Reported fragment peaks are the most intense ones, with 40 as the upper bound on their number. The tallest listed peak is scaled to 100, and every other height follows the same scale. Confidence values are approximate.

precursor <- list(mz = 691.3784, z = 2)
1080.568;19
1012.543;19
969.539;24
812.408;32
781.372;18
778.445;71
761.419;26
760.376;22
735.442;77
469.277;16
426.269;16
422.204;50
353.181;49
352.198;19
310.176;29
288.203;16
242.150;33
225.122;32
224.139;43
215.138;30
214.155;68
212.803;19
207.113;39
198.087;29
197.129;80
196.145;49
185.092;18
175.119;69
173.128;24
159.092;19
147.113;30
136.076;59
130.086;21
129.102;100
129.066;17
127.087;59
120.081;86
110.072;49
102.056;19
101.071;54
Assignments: 101.071 -> a1 | 120.081 -> F immonium | 129.102 -> y1-18 | 130.086 -> y1-17 | 136.076 -> Y immonium | 147.113 -> y1 | 185.092 -> int. PS | 214.155 -> a2 | 224.139 -> b2-18 | 225.122 -> b2-17 | 242.150 -> b2 | 310.176 -> y2 | 352.198 -> b3-18 | 353.181 -> b3-17 | 469.277 -> int. PSLK(carb) | 761.419 -> y6-17 | 778.445 -> y6 | 1012.543 -> y8
Leading candidate: QLQSFPSLK(carb)YK
How sure: probable, 85%
PTMs: carbamylation on K9 | Elemental formula: C64H100N16O18 | Error: +1.5 ppm | Explained intensity: 50% | Taxon: Dreissena polymorpha

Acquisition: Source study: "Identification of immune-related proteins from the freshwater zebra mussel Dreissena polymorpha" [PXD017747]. Taxon: Dreissena polymorpha. Protein cleavage by trypsin. The peptides were measured on Q Exactive HF.